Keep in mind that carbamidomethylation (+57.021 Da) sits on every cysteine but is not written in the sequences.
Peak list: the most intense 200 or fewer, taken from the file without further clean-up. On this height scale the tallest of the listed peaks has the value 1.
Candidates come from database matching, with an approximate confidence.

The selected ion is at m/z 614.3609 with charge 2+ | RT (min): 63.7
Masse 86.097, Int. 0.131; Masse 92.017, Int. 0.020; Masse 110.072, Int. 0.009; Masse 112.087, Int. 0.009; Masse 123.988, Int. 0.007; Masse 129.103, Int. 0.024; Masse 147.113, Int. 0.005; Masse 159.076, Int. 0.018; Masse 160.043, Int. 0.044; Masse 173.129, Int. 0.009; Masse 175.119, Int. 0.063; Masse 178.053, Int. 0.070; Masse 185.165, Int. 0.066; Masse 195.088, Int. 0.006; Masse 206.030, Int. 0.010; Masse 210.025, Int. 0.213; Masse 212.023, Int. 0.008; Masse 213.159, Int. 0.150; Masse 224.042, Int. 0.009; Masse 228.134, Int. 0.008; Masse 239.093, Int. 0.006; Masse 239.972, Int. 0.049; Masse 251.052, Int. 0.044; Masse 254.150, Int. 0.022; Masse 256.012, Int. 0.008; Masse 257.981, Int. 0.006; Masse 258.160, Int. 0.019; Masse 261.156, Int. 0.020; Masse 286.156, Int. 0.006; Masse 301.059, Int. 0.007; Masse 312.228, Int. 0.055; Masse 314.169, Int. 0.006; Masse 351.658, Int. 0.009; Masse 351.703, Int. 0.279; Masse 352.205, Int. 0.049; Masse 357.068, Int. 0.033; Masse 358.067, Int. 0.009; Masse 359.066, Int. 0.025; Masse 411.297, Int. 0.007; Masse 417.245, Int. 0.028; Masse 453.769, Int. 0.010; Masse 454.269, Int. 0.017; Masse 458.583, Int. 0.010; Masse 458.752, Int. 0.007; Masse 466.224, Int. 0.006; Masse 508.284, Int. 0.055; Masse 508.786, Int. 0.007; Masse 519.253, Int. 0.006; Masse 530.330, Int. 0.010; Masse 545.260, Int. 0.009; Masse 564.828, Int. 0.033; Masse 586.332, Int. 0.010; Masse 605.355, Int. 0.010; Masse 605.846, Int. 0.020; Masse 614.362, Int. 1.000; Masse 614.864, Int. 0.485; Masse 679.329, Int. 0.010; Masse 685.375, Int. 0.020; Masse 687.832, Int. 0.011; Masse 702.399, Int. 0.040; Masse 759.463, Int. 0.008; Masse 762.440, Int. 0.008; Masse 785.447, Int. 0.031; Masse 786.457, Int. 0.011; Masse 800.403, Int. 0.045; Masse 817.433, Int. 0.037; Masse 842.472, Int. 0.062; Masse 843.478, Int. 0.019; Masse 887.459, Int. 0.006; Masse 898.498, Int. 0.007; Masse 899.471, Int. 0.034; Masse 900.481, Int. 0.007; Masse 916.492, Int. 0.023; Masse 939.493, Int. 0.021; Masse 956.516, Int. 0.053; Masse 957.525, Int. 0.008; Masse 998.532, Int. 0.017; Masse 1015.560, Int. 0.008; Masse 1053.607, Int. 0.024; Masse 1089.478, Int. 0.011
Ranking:
1. VLVVDGGGSLRR: firm
Elemental formula: C52H94N18O16
Calculated monoisotopic mass: 1226.7095 Da
Precursor error: -1.8 ppm
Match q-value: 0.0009
Taxon: Pseudomonas aeruginosa
Neutral mass: 1226.707 Da
Marked peaks: {"86.097": "imm L/I", "112.087": "imm R-NH3", "175.119": "y1", "185.165": "a2", "213.159": "b2", "312.228": "b3", "314.169": "VVD internal", "351.703": "y7^2+", "352.205": "y7^2+ iso1", "411.297": "b4", "458.752": "y9^2+", "508.284": "y10^2+", "508.786": "y10^2+ iso1", "564.828": "y11^2+", "605.355": "parent-H2O^2+", "605.846": "parent-NH3^2+", "614.362": "parent^2+", "614.864": "parent^2+ iso1", "685.375": "y7-NH3", "702.399": "y7", "800.403": "y8-NH3", "817.433": "y8", "899.471": "y9-NH3", "900.481": "y9-NH3 iso1", "916.492": "y9", "998.532": "y10-NH3", "1015.560": "y10", "1053.607": "b11"}

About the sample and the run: This sample is of Pseudomonas aeruginosa PAO1 origin. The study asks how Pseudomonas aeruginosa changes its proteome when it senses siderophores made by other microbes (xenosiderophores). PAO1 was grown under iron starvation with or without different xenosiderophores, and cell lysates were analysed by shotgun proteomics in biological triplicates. Experimental condition: strain: PAO1; material: cell lysate; medium: iron-starvation medium. The proteins underwent trypsin digestion. Data were collected on Q Exactive.